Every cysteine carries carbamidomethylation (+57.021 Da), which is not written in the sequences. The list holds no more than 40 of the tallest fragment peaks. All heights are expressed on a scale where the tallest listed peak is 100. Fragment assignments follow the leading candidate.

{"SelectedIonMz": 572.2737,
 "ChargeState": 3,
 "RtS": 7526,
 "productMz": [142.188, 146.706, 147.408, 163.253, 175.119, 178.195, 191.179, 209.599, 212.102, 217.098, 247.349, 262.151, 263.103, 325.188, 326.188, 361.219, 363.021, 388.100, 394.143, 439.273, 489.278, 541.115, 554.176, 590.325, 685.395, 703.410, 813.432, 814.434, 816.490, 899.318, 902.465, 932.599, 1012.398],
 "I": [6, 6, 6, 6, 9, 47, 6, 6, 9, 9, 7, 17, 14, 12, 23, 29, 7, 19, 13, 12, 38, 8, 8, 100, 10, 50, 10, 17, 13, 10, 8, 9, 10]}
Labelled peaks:
y_1+ +R	175.119
y_2+ +S	262.151
y_3+ +V	361.219
y_4+ +Q	489.278
y_5+ +T	590.325
y_6+ +L	703.410
y_7+ +L	816.490
b_2+ +FD	263.103
b_3+ +M	394.143
b_8+	899.318
b_9+ +L	1012.398
y_6-H2O+	685.395
Ranked matches:
#1 FDMFGDGELLTQVSR [99%]
Mods: none | Formula: C75H115N19O25S | Monoisotopic mass: 1713.8032 Da | Error: -2.3 ppm | Share of listed intensity explained: 57% | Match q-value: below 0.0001 | Source protein: Retinol-binding protein 3 (RBP3, P10745) | Species: Homo sapiens | Neutral mass: 1713.799 Da | Residues the ladder does not order: F1-D2, F4-E8

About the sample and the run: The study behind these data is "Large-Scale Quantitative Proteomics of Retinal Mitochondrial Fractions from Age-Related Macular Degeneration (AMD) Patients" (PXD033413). The sample was sourced from Homo sapiens. Experimental condition: material: retinal pigment epithelium, organelle-enriched fraction; clinical group: no AMD (Minnesota Grading System stage 1). The digest was prepared with trypsin. Source instrument: Orbitrap Fusion Lumos.